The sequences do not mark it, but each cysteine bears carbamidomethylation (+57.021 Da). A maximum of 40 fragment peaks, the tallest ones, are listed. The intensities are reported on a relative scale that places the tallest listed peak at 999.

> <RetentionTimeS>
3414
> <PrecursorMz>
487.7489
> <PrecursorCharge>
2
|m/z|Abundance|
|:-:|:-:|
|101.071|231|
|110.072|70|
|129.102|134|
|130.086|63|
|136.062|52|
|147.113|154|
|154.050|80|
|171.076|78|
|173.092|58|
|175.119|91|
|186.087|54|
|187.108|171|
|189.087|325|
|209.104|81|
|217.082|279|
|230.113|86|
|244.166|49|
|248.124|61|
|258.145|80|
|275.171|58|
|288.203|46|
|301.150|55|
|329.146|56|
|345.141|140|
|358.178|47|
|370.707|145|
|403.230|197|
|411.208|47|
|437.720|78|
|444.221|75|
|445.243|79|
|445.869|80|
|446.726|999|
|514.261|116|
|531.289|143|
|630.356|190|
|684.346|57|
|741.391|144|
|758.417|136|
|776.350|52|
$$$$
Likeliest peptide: SEQVQGAQK
Confidence in the match: confident, 99%
Modified residues: none; Theoretical neutral mass: 973.4829 Da; Error: +0.4 ppm; Cleavages seen: 6 of 8; Protein match: Tyrosine-protein kinase JAK1 (JAK1, P23458); Taxon: Homo sapiens; Neutral mass: 973.483 Da; Stretches of unproven order: S1-E2, G6-A7
Fragment matches: 101.071 = Q immonium | 129.102 = y1-H2O | 130.086 = y1-NH3 | 147.113 = y1 | 189.087 = a2 | 217.082 = b2 | 258.145 = y2-NH3 | 275.171 = y2 | 345.141 = b3 | 403.230 = y4 | 514.261 = y5-NH3 | 531.289 = y5 | 630.356 = y6 | 741.391 = y7-NH3 | 758.417 = y7

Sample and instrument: Sample organism: Homo sapiens. Sample details: extract: multidrug inhibitor bead kinase enrichment; method: 2 m monolithic silica-C18 column, Q Exactive. The proteins were cleaved with trypsin. Note that fragmentation was by HCD.